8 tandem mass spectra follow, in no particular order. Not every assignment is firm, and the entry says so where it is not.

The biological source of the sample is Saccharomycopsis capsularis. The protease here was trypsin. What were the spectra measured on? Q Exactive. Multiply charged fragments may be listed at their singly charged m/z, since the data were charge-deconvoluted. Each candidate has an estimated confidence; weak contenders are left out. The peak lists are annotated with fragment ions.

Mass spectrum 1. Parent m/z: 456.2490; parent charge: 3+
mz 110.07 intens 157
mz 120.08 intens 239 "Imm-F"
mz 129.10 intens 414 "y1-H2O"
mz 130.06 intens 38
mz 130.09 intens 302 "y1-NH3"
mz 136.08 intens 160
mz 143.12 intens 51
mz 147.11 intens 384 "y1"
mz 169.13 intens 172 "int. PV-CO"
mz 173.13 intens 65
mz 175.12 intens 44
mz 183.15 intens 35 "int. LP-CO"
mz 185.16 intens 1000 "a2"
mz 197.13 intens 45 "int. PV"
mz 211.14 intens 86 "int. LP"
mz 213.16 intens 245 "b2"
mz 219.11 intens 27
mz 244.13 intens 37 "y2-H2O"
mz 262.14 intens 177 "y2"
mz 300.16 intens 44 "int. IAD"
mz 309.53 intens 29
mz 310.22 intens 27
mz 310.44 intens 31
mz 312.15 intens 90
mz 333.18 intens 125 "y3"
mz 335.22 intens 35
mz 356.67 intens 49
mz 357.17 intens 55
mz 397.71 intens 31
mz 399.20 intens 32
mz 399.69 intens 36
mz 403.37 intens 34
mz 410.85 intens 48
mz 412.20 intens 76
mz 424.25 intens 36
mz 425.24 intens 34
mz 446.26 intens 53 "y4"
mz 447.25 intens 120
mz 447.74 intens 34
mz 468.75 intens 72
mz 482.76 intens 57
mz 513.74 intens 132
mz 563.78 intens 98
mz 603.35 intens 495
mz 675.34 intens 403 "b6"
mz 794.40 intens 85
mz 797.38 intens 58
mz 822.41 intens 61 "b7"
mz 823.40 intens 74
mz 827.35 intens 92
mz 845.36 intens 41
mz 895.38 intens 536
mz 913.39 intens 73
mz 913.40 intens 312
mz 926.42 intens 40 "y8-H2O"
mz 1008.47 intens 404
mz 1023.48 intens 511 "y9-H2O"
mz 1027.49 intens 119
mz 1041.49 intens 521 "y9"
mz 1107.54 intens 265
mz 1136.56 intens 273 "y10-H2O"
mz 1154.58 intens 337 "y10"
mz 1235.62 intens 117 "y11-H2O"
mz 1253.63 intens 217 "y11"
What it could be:
1. IVLPVDFVIADK with a calcium ion in place of two protons (+37.947 Da); the site is not settled: 90%
Neutral mass: 1365.725 Da

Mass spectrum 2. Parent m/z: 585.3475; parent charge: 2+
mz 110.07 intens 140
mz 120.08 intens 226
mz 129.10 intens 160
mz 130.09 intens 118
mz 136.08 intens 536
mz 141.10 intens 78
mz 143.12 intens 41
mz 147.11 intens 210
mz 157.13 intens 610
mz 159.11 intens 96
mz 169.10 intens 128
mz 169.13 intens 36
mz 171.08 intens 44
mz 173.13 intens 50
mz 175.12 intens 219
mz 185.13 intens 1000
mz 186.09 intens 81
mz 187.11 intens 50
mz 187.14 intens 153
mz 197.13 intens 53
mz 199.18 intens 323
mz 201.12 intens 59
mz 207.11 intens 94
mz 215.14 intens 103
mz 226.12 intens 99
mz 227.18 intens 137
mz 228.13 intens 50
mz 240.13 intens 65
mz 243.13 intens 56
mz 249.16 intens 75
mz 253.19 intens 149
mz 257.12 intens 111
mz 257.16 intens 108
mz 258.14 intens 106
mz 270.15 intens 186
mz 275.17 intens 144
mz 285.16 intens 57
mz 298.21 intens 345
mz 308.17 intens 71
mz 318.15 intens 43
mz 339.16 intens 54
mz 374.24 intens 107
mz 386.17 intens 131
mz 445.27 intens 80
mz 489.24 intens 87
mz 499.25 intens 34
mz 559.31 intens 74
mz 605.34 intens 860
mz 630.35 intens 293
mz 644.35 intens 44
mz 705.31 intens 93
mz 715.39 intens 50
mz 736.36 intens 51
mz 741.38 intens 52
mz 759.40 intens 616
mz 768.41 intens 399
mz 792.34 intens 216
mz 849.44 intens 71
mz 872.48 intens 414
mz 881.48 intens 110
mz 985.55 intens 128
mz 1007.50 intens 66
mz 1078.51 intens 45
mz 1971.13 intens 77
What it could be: unassigned
Neutral mass: 1168.680 Da

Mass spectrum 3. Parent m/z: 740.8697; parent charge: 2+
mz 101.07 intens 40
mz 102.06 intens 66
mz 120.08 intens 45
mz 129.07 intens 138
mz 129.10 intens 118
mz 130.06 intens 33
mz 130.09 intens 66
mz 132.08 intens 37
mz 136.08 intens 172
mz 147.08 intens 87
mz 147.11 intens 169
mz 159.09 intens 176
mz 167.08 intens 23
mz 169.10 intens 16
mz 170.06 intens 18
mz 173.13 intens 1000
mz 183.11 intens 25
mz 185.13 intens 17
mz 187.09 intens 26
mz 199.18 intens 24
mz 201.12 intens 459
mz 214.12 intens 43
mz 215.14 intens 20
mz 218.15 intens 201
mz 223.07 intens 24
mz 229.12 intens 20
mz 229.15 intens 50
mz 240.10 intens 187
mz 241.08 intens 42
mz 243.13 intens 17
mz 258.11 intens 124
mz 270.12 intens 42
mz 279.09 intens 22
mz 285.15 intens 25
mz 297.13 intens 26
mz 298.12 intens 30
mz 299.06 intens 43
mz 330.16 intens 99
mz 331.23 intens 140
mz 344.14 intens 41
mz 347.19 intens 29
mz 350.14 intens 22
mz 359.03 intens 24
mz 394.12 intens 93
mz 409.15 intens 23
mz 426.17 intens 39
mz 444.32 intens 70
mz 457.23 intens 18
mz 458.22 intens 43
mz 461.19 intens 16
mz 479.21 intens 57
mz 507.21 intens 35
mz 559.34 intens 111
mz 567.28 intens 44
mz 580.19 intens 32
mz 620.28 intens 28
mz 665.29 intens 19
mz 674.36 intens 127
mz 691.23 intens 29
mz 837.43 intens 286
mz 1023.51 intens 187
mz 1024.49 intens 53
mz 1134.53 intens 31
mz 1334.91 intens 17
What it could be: not identified
Neutral mass: 1479.725 Da

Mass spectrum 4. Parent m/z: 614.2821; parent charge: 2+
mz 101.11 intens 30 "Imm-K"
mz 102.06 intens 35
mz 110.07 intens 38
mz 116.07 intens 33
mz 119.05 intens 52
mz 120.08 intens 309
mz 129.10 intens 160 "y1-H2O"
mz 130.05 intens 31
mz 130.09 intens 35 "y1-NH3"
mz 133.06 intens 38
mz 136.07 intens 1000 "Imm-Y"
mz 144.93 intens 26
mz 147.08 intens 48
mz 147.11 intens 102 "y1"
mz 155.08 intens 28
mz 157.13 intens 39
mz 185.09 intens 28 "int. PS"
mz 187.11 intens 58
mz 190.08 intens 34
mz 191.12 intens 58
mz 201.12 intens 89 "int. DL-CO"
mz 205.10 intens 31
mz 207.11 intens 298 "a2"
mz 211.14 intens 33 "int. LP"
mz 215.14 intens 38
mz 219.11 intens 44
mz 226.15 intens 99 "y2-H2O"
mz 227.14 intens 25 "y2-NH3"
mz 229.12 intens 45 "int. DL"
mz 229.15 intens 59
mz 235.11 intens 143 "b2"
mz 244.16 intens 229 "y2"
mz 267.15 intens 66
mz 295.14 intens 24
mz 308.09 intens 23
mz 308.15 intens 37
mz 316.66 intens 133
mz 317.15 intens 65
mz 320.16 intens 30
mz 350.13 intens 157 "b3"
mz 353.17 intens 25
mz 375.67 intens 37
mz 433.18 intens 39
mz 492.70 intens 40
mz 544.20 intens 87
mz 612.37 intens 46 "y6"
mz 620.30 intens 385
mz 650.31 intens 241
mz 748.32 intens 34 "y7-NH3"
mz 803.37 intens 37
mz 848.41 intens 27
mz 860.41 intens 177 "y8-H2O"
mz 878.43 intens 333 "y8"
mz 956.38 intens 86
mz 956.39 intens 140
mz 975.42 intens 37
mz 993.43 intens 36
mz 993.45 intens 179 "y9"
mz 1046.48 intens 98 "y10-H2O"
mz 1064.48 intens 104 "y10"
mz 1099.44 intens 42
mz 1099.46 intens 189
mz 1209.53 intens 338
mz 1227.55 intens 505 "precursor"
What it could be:
1. YADLDPSALPK with a calcium ion in place of two protons (+37.947 Da); the site is not settled: 90%
Neutral mass: 1226.550 Da

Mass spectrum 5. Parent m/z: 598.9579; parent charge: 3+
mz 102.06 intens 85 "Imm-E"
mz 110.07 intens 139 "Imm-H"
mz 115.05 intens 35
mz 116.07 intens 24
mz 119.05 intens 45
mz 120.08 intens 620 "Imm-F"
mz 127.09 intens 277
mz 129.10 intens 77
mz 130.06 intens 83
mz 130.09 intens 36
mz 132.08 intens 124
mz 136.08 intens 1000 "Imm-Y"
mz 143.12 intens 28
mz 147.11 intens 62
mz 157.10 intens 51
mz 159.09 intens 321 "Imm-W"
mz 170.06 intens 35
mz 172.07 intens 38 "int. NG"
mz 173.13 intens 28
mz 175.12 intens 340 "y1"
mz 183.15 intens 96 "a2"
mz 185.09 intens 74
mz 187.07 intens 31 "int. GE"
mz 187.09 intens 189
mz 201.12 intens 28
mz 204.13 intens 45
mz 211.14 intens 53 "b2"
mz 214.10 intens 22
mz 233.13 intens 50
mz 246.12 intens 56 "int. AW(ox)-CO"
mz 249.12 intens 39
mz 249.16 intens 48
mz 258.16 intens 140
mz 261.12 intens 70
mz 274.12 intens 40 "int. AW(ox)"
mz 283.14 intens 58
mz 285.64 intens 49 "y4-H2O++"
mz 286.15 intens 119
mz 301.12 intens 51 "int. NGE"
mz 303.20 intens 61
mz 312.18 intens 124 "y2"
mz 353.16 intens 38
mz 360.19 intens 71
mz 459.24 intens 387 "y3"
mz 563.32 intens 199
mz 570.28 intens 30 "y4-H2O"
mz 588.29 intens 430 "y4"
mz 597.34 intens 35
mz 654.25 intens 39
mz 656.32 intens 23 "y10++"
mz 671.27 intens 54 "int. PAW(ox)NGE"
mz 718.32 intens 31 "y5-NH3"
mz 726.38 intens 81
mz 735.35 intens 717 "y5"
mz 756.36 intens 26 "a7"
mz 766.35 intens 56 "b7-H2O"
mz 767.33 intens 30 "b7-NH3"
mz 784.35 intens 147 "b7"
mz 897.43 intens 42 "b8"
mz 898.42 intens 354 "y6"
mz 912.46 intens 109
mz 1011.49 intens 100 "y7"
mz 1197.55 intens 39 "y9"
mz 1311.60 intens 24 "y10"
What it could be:
1. LPAW(ox)NGELYFEFHR: 70%
Neutral mass: 1793.852 Da

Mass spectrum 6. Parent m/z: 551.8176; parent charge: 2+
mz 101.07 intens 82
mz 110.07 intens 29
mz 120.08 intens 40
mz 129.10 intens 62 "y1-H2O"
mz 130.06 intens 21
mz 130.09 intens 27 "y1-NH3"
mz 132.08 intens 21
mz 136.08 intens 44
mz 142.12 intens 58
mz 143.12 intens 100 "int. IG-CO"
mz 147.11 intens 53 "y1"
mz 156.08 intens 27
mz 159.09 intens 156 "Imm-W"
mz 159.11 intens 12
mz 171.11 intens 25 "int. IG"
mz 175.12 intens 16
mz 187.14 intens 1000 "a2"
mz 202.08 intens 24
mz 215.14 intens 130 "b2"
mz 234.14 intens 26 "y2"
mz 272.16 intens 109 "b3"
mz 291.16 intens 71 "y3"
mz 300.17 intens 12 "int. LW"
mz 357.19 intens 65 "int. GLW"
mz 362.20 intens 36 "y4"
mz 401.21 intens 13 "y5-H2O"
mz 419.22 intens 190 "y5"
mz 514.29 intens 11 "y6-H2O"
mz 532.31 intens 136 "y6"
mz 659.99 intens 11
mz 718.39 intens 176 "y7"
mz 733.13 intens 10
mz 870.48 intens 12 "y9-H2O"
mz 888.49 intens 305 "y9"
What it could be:
1. TIGLWIGAGSK: 99%
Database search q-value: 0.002
Neutral mass: 1101.621 Da
Order not shown by the fragments: T1-I2

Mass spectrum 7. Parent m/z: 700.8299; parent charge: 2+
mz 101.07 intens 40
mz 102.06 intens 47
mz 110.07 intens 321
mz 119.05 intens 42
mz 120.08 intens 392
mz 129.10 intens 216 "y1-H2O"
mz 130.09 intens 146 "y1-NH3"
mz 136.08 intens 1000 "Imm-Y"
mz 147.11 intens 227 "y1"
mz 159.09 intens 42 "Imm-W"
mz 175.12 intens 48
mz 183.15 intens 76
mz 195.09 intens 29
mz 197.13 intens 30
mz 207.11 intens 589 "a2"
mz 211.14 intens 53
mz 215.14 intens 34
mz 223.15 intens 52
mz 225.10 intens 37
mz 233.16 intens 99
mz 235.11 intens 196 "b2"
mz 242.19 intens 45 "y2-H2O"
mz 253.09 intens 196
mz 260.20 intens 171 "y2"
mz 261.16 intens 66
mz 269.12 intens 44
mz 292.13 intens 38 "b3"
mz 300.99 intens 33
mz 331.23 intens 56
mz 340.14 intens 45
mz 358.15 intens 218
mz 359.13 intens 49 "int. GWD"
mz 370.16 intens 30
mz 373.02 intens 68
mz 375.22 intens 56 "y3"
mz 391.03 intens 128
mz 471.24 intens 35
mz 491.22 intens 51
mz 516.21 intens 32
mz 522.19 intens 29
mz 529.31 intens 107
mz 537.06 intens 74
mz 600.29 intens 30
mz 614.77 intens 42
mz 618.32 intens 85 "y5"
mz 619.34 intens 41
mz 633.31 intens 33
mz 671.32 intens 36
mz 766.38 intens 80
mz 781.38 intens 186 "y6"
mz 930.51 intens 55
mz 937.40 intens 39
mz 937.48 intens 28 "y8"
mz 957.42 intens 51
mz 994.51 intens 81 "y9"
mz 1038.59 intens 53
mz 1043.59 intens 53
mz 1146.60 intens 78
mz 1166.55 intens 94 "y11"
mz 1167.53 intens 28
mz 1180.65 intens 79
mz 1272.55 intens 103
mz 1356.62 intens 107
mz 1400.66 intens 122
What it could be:
1. YAGN(deam)GGVYGWDLK: 90%
Neutral mass: 1399.645 Da
Order not shown by the fragments: Y1-A2, G6-V7, G9-W10

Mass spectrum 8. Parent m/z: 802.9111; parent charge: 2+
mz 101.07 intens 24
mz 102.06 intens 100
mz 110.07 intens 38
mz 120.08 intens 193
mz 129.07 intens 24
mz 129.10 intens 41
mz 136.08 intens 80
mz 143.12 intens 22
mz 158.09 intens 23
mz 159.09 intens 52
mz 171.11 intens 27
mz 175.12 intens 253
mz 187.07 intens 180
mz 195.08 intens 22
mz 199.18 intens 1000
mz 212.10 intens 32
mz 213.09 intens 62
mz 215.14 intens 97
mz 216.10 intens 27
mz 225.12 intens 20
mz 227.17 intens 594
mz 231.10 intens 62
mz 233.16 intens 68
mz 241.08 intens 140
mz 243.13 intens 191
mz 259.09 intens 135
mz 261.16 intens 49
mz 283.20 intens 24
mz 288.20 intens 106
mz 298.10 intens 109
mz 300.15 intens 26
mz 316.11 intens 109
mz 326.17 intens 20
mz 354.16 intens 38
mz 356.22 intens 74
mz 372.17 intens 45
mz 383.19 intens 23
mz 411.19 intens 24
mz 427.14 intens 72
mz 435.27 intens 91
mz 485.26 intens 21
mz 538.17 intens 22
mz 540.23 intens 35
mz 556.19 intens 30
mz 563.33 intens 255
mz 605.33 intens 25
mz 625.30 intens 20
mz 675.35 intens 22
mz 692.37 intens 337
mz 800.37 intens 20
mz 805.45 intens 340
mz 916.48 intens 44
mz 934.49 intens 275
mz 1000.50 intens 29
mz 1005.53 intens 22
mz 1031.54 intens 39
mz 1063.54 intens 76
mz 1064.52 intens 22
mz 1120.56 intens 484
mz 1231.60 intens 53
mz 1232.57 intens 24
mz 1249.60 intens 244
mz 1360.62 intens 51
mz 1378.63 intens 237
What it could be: no reliable match
Neutral mass: 1603.808 Da